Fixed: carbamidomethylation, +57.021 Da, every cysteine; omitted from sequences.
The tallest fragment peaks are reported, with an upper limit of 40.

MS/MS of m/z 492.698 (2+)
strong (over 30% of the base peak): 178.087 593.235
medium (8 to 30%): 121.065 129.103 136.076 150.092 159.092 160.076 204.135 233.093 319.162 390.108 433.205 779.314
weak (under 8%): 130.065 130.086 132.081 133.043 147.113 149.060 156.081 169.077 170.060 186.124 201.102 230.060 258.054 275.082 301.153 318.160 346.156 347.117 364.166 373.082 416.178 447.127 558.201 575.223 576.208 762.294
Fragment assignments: {"147.113": "y1 +K", "204.135": "y2 +G", "319.162": "y3 +D", "433.205": "y4 +N", "593.235": "y5 +C", "779.314": "y6 +W", "129.103": "y1-H2O", "130.086": "y1-NH3", "186.124": "y2-H2O", "301.153": "y3-H2O", "416.178": "y4-NH3", "575.223": "y5-H2O", "576.208": "y5-NH3", "762.294": "y6-NH3", "178.087": "a1", "364.166": "a2", "275.082": "int. CN", "347.117": "int. WC", "390.108": "int. CND", "447.127": "int. CNDG", "133.043": "Imm-C(cam)", "136.076": "Imm-Y", "159.092": "Imm-W"}
Peptide call: (ac)-YWCNDGK
Match confidence: near certain, 99%
PTMs: acetylation on the N-terminus; Formula: C43H57N11O14S; Calculated monoisotopic mass: 983.3807 Da; Protein's organism: Homo sapiens

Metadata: Sample organism: Homo sapiens. Protease for the digest: trypsin. MS2 fragmentation method: HCD.